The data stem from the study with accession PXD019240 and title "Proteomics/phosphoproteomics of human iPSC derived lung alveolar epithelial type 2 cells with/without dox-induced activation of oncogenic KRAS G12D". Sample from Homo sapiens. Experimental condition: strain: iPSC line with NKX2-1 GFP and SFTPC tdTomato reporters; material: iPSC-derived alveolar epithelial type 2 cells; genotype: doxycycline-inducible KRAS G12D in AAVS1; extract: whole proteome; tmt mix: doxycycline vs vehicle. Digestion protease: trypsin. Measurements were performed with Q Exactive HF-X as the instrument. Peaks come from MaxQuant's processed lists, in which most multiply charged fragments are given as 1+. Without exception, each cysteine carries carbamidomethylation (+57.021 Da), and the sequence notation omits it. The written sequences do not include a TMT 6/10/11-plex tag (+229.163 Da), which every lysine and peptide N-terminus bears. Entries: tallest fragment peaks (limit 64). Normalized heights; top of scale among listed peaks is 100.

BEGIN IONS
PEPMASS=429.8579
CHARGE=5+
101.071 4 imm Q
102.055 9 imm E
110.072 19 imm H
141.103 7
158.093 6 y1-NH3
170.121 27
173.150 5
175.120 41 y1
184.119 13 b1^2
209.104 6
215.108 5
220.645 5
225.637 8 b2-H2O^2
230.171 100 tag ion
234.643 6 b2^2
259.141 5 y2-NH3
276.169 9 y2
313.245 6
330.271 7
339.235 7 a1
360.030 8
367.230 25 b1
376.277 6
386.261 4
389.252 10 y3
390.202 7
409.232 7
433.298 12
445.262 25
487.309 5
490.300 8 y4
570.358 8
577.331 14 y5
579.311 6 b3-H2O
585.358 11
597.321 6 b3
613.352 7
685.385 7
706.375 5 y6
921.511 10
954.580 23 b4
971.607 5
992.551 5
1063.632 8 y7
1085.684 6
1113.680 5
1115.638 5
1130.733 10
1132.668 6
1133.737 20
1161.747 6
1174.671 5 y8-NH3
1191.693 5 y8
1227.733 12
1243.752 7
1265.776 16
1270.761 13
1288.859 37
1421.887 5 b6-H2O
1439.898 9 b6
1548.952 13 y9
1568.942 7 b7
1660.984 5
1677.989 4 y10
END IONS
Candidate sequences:
- HTEKQKESTLTR (0.99)
Modifications: only the fixed ones | Molecular formula: C84[13C]12H164N23[15N]3O28 | Calculated monoisotopic mass: 2144.2522 Da | Share of listed intensity explained: 53% | Backbone bonds with an ion: 11 of 11 | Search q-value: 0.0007 | From protein: Chromodomain Y-like protein (CDYL, Q9Y232) | Protein positions: 113-124 | Species: Homo sapiens | Residues whose order the peaks leave open: none